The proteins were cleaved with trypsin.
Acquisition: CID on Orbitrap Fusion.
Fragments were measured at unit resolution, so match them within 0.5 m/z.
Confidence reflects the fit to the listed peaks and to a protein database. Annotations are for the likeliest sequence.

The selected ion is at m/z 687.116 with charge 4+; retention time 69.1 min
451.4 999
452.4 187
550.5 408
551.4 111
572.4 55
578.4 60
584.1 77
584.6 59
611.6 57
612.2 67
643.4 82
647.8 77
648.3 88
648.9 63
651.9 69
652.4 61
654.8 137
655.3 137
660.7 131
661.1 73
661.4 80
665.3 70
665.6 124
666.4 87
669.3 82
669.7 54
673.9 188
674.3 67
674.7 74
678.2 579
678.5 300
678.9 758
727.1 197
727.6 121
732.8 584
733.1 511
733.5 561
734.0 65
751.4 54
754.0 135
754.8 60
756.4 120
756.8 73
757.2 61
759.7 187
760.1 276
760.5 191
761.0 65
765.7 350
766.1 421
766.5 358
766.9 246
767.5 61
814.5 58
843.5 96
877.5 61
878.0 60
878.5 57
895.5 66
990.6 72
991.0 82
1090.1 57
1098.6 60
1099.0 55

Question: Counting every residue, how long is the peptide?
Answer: It contains 19 residues.

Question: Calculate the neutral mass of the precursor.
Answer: Neutral mass: 2744.435 Da; formula: (m/z − 1.00728) × 4.

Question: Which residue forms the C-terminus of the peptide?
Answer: Lysine (K).

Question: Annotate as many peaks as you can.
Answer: y1 +K(+304.21) (451.4) | y2 +V (550.5) | y3 +D (665.6) | y4 +T (766.5) | y5 +E (895.5) | b9²⁺ (651.9) | b15²⁺ (990.6) | b17²⁺ +TD (1098.6) | b17³⁺ (732.8) | b18³⁺ +V (766.1) | y5-H2O (877.5) | b7-H2O (751.4) | y1 isotope (452.4) | y2 isotope (551.4)

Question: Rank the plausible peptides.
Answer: QHTVTTTTK(+304.21)GENFTETDVK(+304.21)
How sure: firm, 99%
Alternative assignments: none

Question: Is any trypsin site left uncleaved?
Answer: 1 in total, after K9.